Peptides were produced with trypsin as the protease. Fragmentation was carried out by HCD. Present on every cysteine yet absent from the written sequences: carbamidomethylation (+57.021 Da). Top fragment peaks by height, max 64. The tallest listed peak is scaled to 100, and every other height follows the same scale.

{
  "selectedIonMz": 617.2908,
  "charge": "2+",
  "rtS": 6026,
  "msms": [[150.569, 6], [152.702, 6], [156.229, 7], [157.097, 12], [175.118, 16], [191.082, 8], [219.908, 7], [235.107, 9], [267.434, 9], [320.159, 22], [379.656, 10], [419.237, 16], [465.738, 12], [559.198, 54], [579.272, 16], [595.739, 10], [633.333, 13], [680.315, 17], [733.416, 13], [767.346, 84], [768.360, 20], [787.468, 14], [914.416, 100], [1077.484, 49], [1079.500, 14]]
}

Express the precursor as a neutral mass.
1232.567 Da. Working: subtract the proton mass 1.00728 from the m/z, then multiply by 2.

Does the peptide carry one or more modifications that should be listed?
Yes. Modification(s): carbamylation on the N-terminus.

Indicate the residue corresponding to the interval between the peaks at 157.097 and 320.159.
The distance between the peaks is 163.062, which fits the residue mass of tyrosine (Y), 163.063.

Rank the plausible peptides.
[Carbamyl]-LYFSTCPFR (0.99)

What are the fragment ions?
- b(1), 157.097
- y(1), 175.118
- internal FS, 235.107
- b(2), 320.159
- y(3), 419.237
- y(4), 579.272
- y(5), 680.315
- y(6), 767.346
- y(7), 914.416
- y(8), 1077.484

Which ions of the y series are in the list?
y1, y3, y4, y5, y6, y7 and y8.